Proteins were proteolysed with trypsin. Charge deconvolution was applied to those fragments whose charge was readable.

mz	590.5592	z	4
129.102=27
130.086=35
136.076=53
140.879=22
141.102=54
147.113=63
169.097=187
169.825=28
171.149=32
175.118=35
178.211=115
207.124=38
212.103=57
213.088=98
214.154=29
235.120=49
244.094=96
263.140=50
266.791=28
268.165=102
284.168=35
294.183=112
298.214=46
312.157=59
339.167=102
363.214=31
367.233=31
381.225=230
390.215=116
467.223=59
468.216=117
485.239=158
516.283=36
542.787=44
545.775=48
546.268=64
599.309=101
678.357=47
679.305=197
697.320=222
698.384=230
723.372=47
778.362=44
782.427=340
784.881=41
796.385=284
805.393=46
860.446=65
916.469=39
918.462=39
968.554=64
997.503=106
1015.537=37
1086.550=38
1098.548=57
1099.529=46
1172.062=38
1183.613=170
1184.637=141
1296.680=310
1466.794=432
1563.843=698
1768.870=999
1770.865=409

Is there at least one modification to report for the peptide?
None to report.

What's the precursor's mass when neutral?
2358.208 Da. Working: subtract the proton mass 1.00728 from the m/z, then multiply by 4.

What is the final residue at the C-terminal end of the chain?
Lysine (K)

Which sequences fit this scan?
QLNEPDVPAVVVTHHNEVPHK [confident, 99%]

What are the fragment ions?
129.102 is y1-H2O+ | 130.086 is y1-NH3+ | 141.102 is int PA-CO | 147.113 is y1+ | 169.097 is int PA | 207.124 is int PH-CO | 213.088 is int PD | 214.154 is a2+ | 235.120 is int PH | 244.094 is int NE | 268.165 is int VPA | 284.168 is y2+ | 298.214 is int VVV | 312.157 is int PDV | 339.167 is b3-NH3+ | 363.214 is y3-H2O+ | 367.233 is int VPAV | 381.225 is y3+ | 467.223 is b4-H2O+ | 468.216 is b4-NH3+ | 485.239 is b4+ | 599.309 is y10++ | 679.305 is b6-H2O+ | 697.320 is b6+ | 698.384 is y12++ | 723.372 is y6+ | 778.362 is b7-H2O+ | 782.427 is y14++ | 796.385 is b7+ | 860.446 is y7+ | 997.503 is y8+ | 1098.548 is y9+ | 1296.680 is y11+ | 1466.794 is y13+ | 1563.843 is y14+

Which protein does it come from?
Uncharacterized protein LOC113505626 isoform X1 (LOC113505626, A0A7E5WTR7, Trichoplusia ni), residues 438 to 458.

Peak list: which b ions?
b4, b6 and b7.